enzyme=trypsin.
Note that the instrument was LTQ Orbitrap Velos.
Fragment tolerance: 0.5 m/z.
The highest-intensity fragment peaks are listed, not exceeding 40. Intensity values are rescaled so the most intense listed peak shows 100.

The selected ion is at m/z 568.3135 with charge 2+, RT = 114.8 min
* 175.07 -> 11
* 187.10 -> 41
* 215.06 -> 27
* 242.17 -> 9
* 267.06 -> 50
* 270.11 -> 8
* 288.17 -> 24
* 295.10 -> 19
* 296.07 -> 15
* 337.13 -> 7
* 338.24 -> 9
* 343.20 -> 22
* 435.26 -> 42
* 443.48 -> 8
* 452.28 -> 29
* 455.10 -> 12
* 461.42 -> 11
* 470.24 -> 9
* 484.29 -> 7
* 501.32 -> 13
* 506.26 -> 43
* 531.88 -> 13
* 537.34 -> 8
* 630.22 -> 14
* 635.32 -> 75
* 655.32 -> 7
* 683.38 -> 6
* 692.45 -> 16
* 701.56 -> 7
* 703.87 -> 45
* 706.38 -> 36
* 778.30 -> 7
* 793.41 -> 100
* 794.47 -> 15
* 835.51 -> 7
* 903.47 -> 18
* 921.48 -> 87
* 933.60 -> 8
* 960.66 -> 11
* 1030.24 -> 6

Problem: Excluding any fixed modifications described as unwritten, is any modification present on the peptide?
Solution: Modifications to report: none.

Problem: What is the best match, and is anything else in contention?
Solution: {"TLQSAEAFLR": "near certain, 99%"}

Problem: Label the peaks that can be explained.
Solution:
mz,ion
175.07,y1
187.10,a2
215.06,b2
270.11,y2-H2O
288.17,y2
343.20,b3
435.26,y3
452.28,y8-H2O(2+)
461.42,y8(2+)
484.29,b5-NH3
501.32,b5
506.26,y4
630.22,b6
635.32,y5
683.38,b7-H2O
706.38,y6
793.41,y7
794.47,y7 isotope
903.47,y8-H2O
921.48,y8
933.60,a9

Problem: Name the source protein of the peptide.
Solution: Histidine phosphatase (Branch 2) family protein (CGC21_13650, E9BTY1), residues 128 to 137; the same sequence is also encoded elsewhere (other genes: 2).